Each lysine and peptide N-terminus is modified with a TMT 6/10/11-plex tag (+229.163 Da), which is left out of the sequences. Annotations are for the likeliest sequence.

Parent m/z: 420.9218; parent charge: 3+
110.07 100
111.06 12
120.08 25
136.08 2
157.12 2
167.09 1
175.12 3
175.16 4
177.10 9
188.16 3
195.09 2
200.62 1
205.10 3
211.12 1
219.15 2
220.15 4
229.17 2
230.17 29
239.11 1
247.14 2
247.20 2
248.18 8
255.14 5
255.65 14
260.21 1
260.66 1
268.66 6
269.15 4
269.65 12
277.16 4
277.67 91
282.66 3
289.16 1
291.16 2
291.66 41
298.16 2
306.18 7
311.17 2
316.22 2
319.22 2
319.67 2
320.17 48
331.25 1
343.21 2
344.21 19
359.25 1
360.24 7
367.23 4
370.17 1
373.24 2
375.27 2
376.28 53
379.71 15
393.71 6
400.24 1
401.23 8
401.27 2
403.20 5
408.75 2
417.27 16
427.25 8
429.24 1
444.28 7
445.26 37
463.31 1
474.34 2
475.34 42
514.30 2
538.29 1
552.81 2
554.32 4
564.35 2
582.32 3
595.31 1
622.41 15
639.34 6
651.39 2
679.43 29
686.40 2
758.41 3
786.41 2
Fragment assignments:
y1 +K 376.28
y2 +V 475.34
y3 +F 622.41
y4 +G 679.43
y5++ +H 408.75
b1 +N 344.21
b2 +T 445.26
b3 +H 582.32
b3++ 291.66
b4 +G 639.34
b4++ 320.17
b5 +F 786.41
b5++ 393.71
y1-NH3 359.25
y5-NH3++ 400.24
b2-H2O 427.25
b3-H2O++ 282.66
b4-H2O++ 311.17
a1 316.22
a2 417.27
a3 554.32
a5 758.41
int(HG-CO) 167.09
int(GF-CO) 177.10
int(HG) 195.09
int(GF) 205.10
int(TH-CO) 211.12
int(TH) 239.11
immonium H 110.07
immonium F 120.08
whole tag 230.17
Proposed sequence: NTHGFVK (0.99)
Mods: only the fixed ones
Monoisotopic mass: 1259.7392 Da
Precursor error: +3.5 ppm
Matched intensity: 66%
Backbone bonds with an ion: 6 of 6
Protein: Nucleoporin NUP637, putative (PF3D7_0609000, C6KST7)
Measured neutral mass: 1259.744 Da
Order not fixed by the main ion series: none

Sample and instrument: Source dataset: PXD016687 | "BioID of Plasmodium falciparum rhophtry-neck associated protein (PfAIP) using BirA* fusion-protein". Sample: Plasmodium falciparum. Schizont-stage infected erythrocytes purified, lysed; streptavidin pull-down of biotinylated proteins, on-bead trypsin digestion, TMT6plex labelling and pooling; nanoLC C18 (HSS T3), Q Exactive Plus, positive DDA. The sample: material: schizont-infected erythrocytes; genotype: PfAIP-2xFKBP-GFP with mCherry-FRB-BirA* ligase; extract: streptavidin enrichment of biotinylated proteins; method: TMT labelling, nanoLC-MS/MS Q Exactive Plus, positive DDA; mixed samples: rapalog-treated and untreated. The protease used was trypsin.